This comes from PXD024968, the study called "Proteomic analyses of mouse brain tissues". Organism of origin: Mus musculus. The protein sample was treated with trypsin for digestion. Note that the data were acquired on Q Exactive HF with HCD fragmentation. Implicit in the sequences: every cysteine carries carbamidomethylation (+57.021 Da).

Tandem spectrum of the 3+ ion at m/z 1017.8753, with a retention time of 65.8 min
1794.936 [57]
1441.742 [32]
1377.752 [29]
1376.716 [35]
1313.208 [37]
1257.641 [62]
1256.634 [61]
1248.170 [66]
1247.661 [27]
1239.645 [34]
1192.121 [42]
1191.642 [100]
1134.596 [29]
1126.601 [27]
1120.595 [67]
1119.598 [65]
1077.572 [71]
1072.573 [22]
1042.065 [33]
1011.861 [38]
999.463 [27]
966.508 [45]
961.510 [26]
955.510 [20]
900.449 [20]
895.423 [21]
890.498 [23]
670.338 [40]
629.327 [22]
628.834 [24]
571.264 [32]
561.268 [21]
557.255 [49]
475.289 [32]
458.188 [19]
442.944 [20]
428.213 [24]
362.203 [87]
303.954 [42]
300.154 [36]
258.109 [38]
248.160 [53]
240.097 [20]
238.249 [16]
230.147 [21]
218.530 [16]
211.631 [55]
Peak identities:
* 248.160 = y2 +TK
* 362.203 = y3 +N
* 475.289 = y4 +I
* 890.498 = y8
* 1120.595 = y10 +TQ[Deamidated]
* 1257.641 = y11 +H
* 629.327 = y11^2
* 1042.065 = y18^2
* 1077.572 = y19^2 +A
* 1191.642 = y21^2 +LD
* 1248.170 = y22^2 +L
* 1376.716 = y24^2 +QE
* 300.154 = b3 +VAE
* 428.213 = b4 +Q
* 557.255 = b5 +E
* 670.338 = b6 +L
* 1794.936 = b16
* 966.508 = b17^2 +H
* 230.147 = y2-H2O
* 1239.645 = y11-H2O
* 1126.601 = y20-NH3^2
* 1072.573 = b19-H2O^2
* 1011.861 = parent-H2O^3
* 240.097 = int. EQ-H2O
* 258.109 = int. EQ
* 458.188 = int. AEQE
Candidates:
1. VAEQELLDASERVQLLHTQ[Deamidated]NTSLINTK: favoured, 75%
2. VAEQELLDASERVQLLHTQN[Deamidated]TSLINTK: outside chance, 10%
The fragments leave the site open.
Precursor neutral mass: 3050.604 Da